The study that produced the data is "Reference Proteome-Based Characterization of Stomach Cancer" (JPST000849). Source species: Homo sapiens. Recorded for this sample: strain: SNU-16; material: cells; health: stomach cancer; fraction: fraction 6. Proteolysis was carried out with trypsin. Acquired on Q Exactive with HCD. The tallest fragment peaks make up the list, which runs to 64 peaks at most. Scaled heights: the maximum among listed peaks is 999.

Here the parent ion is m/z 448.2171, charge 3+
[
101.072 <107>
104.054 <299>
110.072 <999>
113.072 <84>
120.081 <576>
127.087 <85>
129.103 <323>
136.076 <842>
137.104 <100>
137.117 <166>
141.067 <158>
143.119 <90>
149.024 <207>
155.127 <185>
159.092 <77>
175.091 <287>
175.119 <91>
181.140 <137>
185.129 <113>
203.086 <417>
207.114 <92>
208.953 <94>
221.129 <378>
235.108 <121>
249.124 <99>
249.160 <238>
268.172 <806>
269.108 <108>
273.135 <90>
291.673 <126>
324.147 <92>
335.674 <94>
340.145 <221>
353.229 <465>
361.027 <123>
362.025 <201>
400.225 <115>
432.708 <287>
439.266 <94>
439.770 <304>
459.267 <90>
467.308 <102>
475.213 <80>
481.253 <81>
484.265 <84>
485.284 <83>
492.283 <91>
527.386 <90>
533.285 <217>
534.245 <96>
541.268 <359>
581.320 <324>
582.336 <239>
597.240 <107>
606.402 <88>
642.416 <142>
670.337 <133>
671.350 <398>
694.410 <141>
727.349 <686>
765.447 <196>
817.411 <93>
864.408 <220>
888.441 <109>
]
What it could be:
1) IYAMHWGTDSR[Label:13C(6)] (confidence 99%)
Mods: a heavy SILAC label on R11
Calculated mass: 1341.6231 Da
Precursor mass error: +4.7 ppm
Share of listed intensity explained: 38%
Cleavages seen: 5 of 10
Neutral mass: 1341.629 Da
Peaks accounted for:
181.140 y1+
268.172 y2+
541.268 y5+
727.349 y6+
864.408 y7+
432.708 y7++
249.160 a2+
340.145 int(AMH)
104.054 imm. M
110.072 imm. H
136.076 imm. Y
159.092 imm. W